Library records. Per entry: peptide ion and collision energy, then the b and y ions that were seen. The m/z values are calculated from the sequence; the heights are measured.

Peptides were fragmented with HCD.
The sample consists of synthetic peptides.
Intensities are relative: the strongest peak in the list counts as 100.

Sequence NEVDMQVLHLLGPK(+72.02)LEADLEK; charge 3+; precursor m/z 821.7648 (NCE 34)
[
1. 244.093|100 = b_2+
2. 1171.620|73 = y_10+
3. 147.113|43 = y_1+
4. 1284.705|41 = y_11+
5. 817.430|33 = y_7+
6. 343.161|31 = b_3+
7. 1114.599|28 = y_9+
8. 1061.067|28 = y_18++
9. 704.346|25 = y_6+
10. 1534.848|18 = y_13+
11. 557.803|17 = y_9++
12. 389.239|15 = y_3+
13. 1066.499|15 = b_9+
14. 1110.601|15 = y_19++
15. 575.304|15 = y_5+
16. 1397.789|14 = y_12+
17. 276.155|13 = y_2+
18. 816.356|11 = b_7+
19. 1094.570|10 = b_19++
20. 509.277|9 = y_8++
21. 504.266|8 = y_4+
22. 458.188|7 = b_4+
]

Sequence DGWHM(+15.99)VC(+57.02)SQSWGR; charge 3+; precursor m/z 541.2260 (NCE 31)
[
1. 505.252|100 = y_4+
2. 720.342|45 = y_6+
3. 418.220|38 = y_3+
4. 175.119|36 = y_1+
5. 742.298|29 = b_6+
6. 232.140|29 = y_2+
7. 633.310|21 = y_5+
8. 643.229|19 = b_5+
9. 496.194|8 = b_4+
10. 173.056|7 = b_2+
11. 371.652|6 = b_6++
12. 253.130|4 = y_4++
13. 322.118|3 = b_5++
14. 1117.419|1 = b_9+
15. 317.159|1 = y_5++
16. 979.441|1 = y_8+
17. 559.213|1 = b_9++
]

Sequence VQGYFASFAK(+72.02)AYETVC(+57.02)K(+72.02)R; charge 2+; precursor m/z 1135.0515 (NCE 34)
[
1. 175.119|100 = y_1+
2. 228.134|48 = b_2+
3. 285.156|38 = b_3+
4. 375.235|11 = y_2+
]

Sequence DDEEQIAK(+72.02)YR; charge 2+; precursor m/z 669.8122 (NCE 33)
[
1. 609.336|100 = y_4+
2. 722.420|64 = y_5+
3. 850.478|55 = y_6+
4. 231.061|35 = b_2+
5. 979.521|26 = y_7+
6. 175.119|26 = y_1+
7. 538.298|26 = y_3+
8. 338.182|23 = y_2+
9. 360.104|23 = b_3+
10. 489.146|12 = b_4+
11. 617.205|6 = b_5+
12. 1108.563|4 = y_8+
13. 730.289|2 = b_6+
]

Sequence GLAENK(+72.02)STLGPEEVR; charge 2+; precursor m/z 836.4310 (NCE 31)
[
1. 1187.627|100 = y_10+
2. 594.317|16 = y_10++
3. 987.511|8 = y_9+
4. 171.113|8 = b_2+
5. 629.325|7 = y_5+
6. 900.479|7 = y_8+
7. 175.119|7 = y_1+
8. 686.347|6 = y_6+
9. 635.320|4 = b_12++
10. 799.431|4 = y_7+
11. 403.230|4 = y_3+
12. 1140.589|4 = b_11+
13. 242.150|3 = b_3+
14. 494.259|3 = y_9++
15. 685.352|3 = b_6+
16. 485.235|2 = b_5+
17. 274.187|2 = y_2+
18. 873.431|1 = b_8+
19. 651.338|1 = y_11++
20. 1501.749|1 = y_13+
21. 1301.670|1 = y_11+
]

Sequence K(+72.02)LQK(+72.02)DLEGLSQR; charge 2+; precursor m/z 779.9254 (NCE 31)
[
1. 175.119|100 = y_1+
2. 917.469|46 = y_8+
3. 442.266|40 = b_3+
4. 314.207|37 = b_2+
5. 1117.585|29 = y_9+
6. 560.315|28 = y_5+
7. 689.358|27 = y_6+
8. 303.178|17 = y_2+
9. 642.382|17 = b_4+
10. 1245.643|15 = y_10+
11. 390.210|13 = y_3+
12. 757.409|11 = b_5+
13. 802.442|8 = y_7+
]

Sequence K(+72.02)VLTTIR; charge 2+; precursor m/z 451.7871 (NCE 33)
[
1. 603.382|100 = y_5+
2. 702.451|25 = y_6+
3. 490.298|25 = y_4+
4. 175.119|17 = y_1+
5. 300.192|14 = b_2+
6. 389.251|6 = y_3+
7. 413.276|3 = b_3+
8. 288.203|3 = y_2+
]